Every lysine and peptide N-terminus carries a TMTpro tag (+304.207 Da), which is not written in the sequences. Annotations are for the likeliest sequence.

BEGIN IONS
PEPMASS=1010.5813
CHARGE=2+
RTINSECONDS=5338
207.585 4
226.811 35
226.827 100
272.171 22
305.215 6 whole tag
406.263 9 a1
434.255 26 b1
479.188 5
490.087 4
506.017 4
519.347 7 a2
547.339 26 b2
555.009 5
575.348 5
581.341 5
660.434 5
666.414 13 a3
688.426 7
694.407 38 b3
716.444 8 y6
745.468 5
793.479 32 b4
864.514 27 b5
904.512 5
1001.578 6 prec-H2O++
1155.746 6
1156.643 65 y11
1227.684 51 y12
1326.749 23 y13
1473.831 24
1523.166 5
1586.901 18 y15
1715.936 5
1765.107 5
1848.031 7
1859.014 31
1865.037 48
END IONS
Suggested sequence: ELFVAPAASNPFLLAR
Match confidence: 90%
Alternatives: none close
PTMs: only the fixed ones | Formula: C89[13C]7H151N21[15N]2O24 | Precursor error: +0.1 ppm | Explained intensity: 51% | Bond coverage: 6 of 15 | From protein: Calcineurin-like phosphoesterase domain-containing protein (Bd0054, Q6MRM2) | Observed mass: 2019.148 Da

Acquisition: The sample under study is from Bdellovibrio bacteriovorus HD100. Sample details: strain: HD100 and K-12 MG1655; material: cell pellet; genotype: wild type; medium: Ca/HEPES buffer. The peptides result from digestion with trypsin. Data acquired on Orbitrap Fusion Lumos.